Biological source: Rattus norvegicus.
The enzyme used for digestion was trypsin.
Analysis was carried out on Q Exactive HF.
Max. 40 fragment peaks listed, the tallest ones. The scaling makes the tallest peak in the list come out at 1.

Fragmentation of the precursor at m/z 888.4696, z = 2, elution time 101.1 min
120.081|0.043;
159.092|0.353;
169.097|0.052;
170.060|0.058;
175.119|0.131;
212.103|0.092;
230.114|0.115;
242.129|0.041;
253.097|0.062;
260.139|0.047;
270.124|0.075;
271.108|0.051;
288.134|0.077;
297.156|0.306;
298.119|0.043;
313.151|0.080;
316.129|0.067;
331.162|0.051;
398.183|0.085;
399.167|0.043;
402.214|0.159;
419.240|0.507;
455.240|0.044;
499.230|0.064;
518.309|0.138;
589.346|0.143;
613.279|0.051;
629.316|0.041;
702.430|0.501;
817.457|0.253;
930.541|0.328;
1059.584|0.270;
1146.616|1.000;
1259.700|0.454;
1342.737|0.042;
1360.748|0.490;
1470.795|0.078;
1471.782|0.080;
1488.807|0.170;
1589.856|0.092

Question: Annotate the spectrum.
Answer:
  1146.616 y(10)
  419.240 y(3)
  702.430 y(6)
  1360.748 y(12)
  1259.700 y(11)
  159.092 immonium W
  930.541 y(8)
  1059.584 y(9)
  817.457 y(7)
  1488.807 y(13)
  402.214 y(3)-NH3
  589.346 y(5)
  518.309 y(4)
  175.119 y(1)
  230.114 internal TQ
  212.103 internal TQ-H2O
  1589.856 y(14)
  398.183 b(3)-H2O
  313.151 internal TQT-H2O
  1471.782 y(13)-NH3
  1470.795 y(13)-H2O
  288.134 b(2)
  270.124 b(2)-H2O
  499.230 b(4)-H2O
  331.162 internal TQT
  260.139 a(2)
  120.081 immonium F
  399.167 b(3)-NH3
  1342.737 y(12)-H2O

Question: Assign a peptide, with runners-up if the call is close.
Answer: WTQTLSELDLAVPFR - 0.99

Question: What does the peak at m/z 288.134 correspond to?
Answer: mz=288.134; ion=b(2); description=the first 2 residues (WT), charge 1+

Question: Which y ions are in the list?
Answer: y1, y3, y4, y5, y6, y7, y8, y9, y10, y11, y12, y13 and y14.

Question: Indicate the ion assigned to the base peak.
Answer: The ion at m/z 1146.616 is y(10), corresponding to the last 10 residues (SELDLAVPFR), charge 1+.

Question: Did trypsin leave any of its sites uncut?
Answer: It has none.